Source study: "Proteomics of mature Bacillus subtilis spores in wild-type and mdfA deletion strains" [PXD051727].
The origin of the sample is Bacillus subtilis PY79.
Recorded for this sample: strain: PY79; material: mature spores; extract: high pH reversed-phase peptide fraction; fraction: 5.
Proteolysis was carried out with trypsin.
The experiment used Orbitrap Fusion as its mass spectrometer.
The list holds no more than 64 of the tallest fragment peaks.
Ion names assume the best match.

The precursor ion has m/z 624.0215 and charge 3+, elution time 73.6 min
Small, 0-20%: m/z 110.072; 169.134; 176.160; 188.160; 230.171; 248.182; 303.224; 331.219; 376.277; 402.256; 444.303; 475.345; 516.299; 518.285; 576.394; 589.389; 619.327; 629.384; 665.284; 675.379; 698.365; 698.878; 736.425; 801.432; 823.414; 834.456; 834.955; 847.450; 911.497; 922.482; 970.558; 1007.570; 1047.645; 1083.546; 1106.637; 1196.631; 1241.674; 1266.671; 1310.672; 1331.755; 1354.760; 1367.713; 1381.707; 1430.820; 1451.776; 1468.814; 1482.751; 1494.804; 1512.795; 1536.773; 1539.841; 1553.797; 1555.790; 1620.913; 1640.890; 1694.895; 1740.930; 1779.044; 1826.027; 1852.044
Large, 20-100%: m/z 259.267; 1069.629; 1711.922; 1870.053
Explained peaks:
376.277: y1
475.345: y2
576.394: y3
736.425: y4
1047.645: y7
1241.674: y9
1354.760: y10
1468.814: y11
1539.841: y12
331.219: b1
402.256: b2
516.299: b3
629.384: b4
823.414: b6
922.482: b7
1451.776: y11-NH3
303.224: a1
1870.053: parent
230.171: tag ion
Peptide call: [TMT6plex]-TANIGDVIVC[Carbamidomethyl]TVK[TMT6plex] and a sodium ion in place of a proton (+21.982 Da), position not fixed by the fragments [0.40]; or something unlisted [0.60]
Precursor neutral mass: 1869.043 Da